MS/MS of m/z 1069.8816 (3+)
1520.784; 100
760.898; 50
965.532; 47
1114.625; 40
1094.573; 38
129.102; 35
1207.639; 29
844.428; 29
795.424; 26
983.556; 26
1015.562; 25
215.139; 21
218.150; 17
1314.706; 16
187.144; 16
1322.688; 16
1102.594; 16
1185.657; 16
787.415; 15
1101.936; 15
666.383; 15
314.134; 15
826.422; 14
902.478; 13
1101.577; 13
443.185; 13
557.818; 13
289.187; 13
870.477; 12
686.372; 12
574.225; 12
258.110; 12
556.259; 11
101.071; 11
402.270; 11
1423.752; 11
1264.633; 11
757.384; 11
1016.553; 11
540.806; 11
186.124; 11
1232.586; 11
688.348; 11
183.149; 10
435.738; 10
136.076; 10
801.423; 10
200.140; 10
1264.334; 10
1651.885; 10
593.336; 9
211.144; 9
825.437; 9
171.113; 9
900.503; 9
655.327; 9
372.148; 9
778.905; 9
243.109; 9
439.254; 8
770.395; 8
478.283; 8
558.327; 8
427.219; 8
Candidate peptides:
#1 TLIKNGC[Propionamide]TLVAEGANMPTDLEGIETYLAAK	likely, 70%
Peak annotations:
218.150  y2 +AK
289.187  y3 +A
402.270  y4 +L
666.383  y6 +TY
795.424  y7 +E
965.532  y9 +GI
1094.573  y10 +E
1322.688  y12 +DL
1520.784  y14 +PT
760.898  y14^2
826.422  y15^2 +M
215.139  b2 +TL
801.423  b7
902.478  b8 +T
1015.562  b9 +L
1114.625  b10 +V
557.818  b10^2
1185.657  b11 +A
593.336  b11^2
1314.706  b12 +E
686.372  b13^2 +G
778.905  b15^2 +AN
844.428  b16^2 +M
129.102  y1-H2O
200.140  y2-H2O
770.395  b15-NH3^2
187.144  a2
171.113  internal-VA
243.109  internal-GAN
258.110  internal-AEG
314.134  internal-PTD
427.219  internal-PTDL
556.259  internal-PTDLE
136.076  Imm-Y

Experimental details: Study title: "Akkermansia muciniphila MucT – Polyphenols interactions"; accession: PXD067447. Taxonomy: Akkermansia muciniphila ATCC BAA-835. Sample details: strain: MucT (ATCC BAA-835); material: cells; medium: basal medium; treatment: vehicle control; time: 21 h. The protease here was trypsin. Instrument: Orbitrap Exploris 480, HCD.